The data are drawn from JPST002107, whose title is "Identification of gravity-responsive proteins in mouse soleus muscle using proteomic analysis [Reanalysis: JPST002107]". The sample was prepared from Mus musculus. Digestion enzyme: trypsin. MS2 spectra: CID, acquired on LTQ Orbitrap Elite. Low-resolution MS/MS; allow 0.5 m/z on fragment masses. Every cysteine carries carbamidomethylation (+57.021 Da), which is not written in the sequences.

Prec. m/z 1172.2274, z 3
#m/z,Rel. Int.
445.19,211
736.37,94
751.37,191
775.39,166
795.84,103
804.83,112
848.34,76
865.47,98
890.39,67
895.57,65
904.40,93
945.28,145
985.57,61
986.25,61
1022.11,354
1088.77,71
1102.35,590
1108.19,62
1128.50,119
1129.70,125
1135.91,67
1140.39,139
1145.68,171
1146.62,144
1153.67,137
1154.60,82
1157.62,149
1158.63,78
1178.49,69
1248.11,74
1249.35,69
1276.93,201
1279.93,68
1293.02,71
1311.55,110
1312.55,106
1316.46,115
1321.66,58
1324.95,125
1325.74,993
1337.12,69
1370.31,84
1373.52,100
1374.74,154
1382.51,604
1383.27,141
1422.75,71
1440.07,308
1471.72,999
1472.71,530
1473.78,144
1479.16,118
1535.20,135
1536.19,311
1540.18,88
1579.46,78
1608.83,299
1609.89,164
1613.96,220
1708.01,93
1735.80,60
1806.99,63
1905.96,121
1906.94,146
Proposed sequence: KCFSIDNPGYEPEVVAVHPGGDTVAVGGTDGNVR as its M+1 isotope (80%)
Precursor neutral mass: 3513.660 Da (M+1 peak)
Matched peaks: 1471.72 y16, 1382.51 y28++, 1102.35 y23++, 1472.71 y16 M+1, 1022.11 b18++, 1440.07 y29++, 1608.83 y17, 445.19 y4, 1276.93 y26++, 751.37 b6, 1145.68 y12, 775.39 y8, 1609.89 y17 M+1, 1374.74 y15, 1157.62 y24-H2O++, 1906.94 b17 M+1, 1146.62 y12 M+1, 1535.20 b30++, 1324.95 y27++, 1905.96 b17, 1128.50 y12-NH3, 804.83 y17++, 1311.55 b11, 1312.55 b11 M+1, 865.47 b7, 736.37 y16++, 904.40 b16++, 1708.01 y18, 1540.18 y31++, 1370.31 b26++, 848.34 b7-NH3, 1248.11 y25++, 890.39 y19++, 1806.99 b16, 985.57 b29+++, 1735.80 b15